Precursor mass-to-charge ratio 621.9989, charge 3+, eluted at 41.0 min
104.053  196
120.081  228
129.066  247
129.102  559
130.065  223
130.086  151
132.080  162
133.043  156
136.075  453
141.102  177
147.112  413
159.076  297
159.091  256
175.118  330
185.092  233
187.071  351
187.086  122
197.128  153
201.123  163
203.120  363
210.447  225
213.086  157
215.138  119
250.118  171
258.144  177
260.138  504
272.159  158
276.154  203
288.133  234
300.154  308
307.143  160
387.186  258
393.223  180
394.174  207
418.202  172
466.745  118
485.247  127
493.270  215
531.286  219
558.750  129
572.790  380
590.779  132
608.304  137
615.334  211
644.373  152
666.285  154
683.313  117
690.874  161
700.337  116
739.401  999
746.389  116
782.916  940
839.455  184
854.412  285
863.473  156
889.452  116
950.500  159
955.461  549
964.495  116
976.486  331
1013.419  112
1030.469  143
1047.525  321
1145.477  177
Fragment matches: 739.40 [y14++], 782.92 [y15++], 129.10 [y1-H2O+], 147.11 [y1+], 187.07 [b2+], 300.15 [b3+], 159.08 [a2+], 387.19 [b4+], 615.33 [y5+], 276.15 [y2+], 839.46 [y16++], 258.14 [y2-H2O+], 690.87 [y13++], 272.16 [a3+], 130.09 [y1-NH3+]
Top hit: DAISPGSRPLPSAPIEEK [0.90]
Precursor error: +0.6 ppm; Bond coverage: 7 of 17; Observed mass: 1862.975 Da; Residues whose order the peaks leave open: D1-A2, G6-A13, P14-E16

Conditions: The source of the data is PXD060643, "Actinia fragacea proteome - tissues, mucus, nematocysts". The sample was sourced from Actinia fragacea. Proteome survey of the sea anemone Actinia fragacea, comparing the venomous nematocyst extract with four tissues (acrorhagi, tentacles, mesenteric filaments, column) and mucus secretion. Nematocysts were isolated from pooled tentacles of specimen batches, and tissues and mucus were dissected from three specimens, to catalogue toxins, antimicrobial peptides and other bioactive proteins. Conditions of this sample: material: nematocysts; extract: SDT buffer protein extract, trypsin digest. Proteins were cut into peptides with trypsin. MS/MS acquired on Q Exactive HF.